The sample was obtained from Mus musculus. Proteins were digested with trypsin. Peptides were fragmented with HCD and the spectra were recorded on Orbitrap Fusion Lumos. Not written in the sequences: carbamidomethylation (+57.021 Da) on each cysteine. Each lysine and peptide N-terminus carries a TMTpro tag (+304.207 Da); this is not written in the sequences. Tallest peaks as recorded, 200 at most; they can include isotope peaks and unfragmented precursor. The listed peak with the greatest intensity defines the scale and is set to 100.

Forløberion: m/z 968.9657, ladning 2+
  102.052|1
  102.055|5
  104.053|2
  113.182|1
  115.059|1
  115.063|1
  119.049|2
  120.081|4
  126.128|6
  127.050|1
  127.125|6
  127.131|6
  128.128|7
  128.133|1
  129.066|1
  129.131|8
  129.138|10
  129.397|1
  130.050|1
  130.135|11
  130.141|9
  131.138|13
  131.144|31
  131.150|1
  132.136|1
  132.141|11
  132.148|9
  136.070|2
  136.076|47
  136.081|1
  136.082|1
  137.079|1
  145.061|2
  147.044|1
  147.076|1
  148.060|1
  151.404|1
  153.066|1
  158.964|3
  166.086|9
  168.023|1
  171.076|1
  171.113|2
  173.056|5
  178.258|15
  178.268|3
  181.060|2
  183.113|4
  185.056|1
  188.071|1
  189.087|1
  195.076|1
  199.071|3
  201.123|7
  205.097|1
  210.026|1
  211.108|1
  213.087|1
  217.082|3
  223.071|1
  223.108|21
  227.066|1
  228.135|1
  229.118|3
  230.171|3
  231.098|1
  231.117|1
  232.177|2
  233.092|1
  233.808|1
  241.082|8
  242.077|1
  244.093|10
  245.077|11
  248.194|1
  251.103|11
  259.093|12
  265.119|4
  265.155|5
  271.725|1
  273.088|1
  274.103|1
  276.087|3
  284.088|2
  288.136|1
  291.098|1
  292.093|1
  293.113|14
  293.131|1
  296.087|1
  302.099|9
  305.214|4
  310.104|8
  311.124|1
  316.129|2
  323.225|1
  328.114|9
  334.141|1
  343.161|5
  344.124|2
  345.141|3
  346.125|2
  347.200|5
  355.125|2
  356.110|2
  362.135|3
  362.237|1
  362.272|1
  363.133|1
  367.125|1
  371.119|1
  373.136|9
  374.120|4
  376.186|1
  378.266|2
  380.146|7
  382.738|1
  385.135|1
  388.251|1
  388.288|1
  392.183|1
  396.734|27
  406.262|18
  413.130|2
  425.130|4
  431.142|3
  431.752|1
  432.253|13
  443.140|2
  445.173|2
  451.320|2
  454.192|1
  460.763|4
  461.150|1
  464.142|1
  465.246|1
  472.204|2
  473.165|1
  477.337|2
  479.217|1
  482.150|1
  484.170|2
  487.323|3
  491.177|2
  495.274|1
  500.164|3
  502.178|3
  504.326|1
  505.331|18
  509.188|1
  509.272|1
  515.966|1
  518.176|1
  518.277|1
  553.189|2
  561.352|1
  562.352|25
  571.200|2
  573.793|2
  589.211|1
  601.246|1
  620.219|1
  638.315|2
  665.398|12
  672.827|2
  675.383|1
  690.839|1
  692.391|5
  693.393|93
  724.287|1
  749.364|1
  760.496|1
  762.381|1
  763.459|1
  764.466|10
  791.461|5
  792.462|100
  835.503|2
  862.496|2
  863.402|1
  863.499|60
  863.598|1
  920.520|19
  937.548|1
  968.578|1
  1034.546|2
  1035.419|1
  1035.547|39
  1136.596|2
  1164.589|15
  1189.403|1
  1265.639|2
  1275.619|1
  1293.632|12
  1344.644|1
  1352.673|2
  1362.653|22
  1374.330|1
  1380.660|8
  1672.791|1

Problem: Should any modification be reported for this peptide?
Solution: None.

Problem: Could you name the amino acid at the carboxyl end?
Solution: Phenylalanine, written F.

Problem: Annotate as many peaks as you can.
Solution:
b5: 792.462
b4: 693.393
b6: 863.499
immonium Y: 136.076
b8: 1035.547
tag reporter: 131.144
b3: 562.352
b11-H2O: 1362.653
internal SY-CO: 223.108
b7: 920.520
b2: 505.331
b1: 406.262
b9: 1164.589
internal YE: 293.113
tag reporter: 131.138
b10: 1293.632
internal EE: 259.093
a4: 665.398
internal SY: 251.103
tag reporter: 130.135
tag reporter: 132.141
internal DE: 245.077
tag reporter: 129.138
internal AGD: 244.093
a5: 764.466
internal AGDE: 373.136
y1: 166.086
tag reporter: 130.141
tag reporter: 132.148
internal EES-H2O: 328.114
internal GDE: 302.099
b11: 1380.660
internal EE-H2O: 241.082
tag reporter: 129.131
internal ESY: 380.146
internal EV-CO: 201.123
tag reporter: 128.128
tag reporter: 127.131
tag reporter: 126.128
tag reporter: 127.125
internal VAGD: 343.161
internal GD: 173.056
immonium E: 102.055
y2: 265.155
internal YE-CO: 265.119
immonium F: 120.081
cleaved tag: 305.214
internal DEE: 374.120
internal ES-H2O: 199.071
internal EV: 229.118
b2-H2O: 487.323
internal GDEE: 431.142
internal ESY-H2O: 362.135
internal ES: 217.082
a2: 477.337
internal DEE-H2O: 356.110
internal EES: 346.125
immonium M: 104.053
a6: 835.503
internal VA: 171.113
a1: 378.266
a9: 1136.596
a11: 1352.673
a10: 1265.639
internal GD-CO: 145.061
internal GDE-H2O: 284.088
internal EE-CO: 231.098
b10-H2O: 1275.619
internal AG: 129.066
internal EESY: 509.188
internal YEV: 392.183
internal SYEV: 479.217
internal VGM: 288.136
b4-H2O: 675.383
internal EV-H2O: 211.108
internal DE-H2O: 227.066
tag reporter: 128.133
y3-H2O: 376.186
internal VAG: 228.135
internal MV: 231.117
internal DEES: 461.150
internal ES-CO: 189.087
internal SY-H2O: 233.092
tag reporter: 131.150
immonium Y iso1: 137.079
tag reporter: 132.136

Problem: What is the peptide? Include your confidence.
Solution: TVGMVAGDEESYEVF
P(correct): 0.99

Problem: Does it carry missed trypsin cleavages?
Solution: No missed sites.